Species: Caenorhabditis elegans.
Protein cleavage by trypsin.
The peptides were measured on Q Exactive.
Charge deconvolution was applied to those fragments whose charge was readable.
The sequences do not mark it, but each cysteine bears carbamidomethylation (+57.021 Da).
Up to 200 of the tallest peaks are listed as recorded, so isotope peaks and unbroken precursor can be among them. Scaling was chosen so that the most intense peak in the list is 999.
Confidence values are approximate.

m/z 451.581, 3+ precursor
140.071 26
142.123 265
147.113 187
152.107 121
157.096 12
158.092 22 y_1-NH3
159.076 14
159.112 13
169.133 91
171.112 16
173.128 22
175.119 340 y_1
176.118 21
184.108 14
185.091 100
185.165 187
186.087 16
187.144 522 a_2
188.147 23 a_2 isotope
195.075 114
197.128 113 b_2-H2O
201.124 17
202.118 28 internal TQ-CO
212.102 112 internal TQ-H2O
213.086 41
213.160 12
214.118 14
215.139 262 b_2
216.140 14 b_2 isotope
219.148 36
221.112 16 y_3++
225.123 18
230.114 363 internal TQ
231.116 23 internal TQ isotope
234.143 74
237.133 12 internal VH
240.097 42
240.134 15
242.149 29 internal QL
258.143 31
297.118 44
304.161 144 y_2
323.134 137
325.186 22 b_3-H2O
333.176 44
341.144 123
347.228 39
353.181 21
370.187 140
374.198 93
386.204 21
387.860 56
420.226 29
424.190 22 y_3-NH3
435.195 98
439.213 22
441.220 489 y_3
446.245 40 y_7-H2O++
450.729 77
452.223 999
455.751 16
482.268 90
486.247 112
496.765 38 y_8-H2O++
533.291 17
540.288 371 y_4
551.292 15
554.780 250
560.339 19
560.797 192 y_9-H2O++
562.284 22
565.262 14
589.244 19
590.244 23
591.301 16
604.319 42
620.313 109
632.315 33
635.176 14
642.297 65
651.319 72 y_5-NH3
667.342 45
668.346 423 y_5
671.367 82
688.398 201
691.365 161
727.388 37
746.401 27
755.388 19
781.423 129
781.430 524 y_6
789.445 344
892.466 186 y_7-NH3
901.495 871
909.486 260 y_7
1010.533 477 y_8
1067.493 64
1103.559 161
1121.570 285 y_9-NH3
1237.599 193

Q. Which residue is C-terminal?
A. That is arginine (R).

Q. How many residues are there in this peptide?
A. The peptide is 11 residues long.

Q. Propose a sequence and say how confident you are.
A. LTQTQLQVHER - 0.99

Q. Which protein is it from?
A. Eukaryotic translation initiation factor 3 subunit F (eif-3.F, Q18967), residues 280 to 290.

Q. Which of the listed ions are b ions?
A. b2.